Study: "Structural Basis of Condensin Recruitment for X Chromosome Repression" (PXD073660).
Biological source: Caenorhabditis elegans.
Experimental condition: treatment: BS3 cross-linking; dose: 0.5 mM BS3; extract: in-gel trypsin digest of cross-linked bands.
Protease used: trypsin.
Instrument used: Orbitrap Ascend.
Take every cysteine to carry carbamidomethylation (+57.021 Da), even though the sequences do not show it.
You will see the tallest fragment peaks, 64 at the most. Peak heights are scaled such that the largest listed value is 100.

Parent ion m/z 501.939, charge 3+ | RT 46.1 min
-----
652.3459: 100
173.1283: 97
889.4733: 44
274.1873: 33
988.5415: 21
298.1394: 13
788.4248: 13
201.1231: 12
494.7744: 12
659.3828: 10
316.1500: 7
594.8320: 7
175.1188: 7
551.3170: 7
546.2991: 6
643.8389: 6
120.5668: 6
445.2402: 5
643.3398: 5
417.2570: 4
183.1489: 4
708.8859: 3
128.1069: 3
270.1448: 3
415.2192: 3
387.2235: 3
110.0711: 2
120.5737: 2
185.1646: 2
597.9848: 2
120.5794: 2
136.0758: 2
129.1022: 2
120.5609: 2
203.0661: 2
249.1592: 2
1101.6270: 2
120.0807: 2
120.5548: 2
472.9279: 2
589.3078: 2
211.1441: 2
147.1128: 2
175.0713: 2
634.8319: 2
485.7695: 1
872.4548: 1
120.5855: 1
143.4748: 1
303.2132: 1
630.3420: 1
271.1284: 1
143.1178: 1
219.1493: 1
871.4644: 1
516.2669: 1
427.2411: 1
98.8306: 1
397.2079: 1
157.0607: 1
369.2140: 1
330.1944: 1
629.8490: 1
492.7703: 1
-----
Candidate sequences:
1. SLN(+0.98)SIVTELENKR, very strong
PTMs: deamidation on N3; Elemental formula: C63H110N18O24; Calculated mass: 1502.7940 Da; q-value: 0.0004; Taxon: Caenorhabditis elegans; Neutral mass: 1502.795 Da
Fragment matches: 175.1188 y1, 303.2132 y2, 417.2570 y3, 546.2991 y4, 659.3828 y5, 330.1944 y5 2+, 788.4248 y6, 889.4733 y7, 445.2402 y7 2+, 988.5415 y8, 494.7744 y8 2+, 1101.6270 y9, 551.3170 y9 2+, 594.8320 y10 2+, 652.3459 y11 2+, 708.8859 y12 2+, 472.9279 y12 3+, 201.1231 b2, 316.1500 b3, 516.2669 b5, 871.4644 y7-H2O, 872.4548 y7-NH3, 485.7695 y8-H2O 2+, 643.3398 y11-H2O 2+, 643.8389 y11-NH3 2+, 298.1394 b3-H2O, 173.1283 a2, 175.0713 internal-N(+0.98)S-CO, 203.0661 internal-N(+0.98)S, 415.2192 internal-N(+0.98)SIV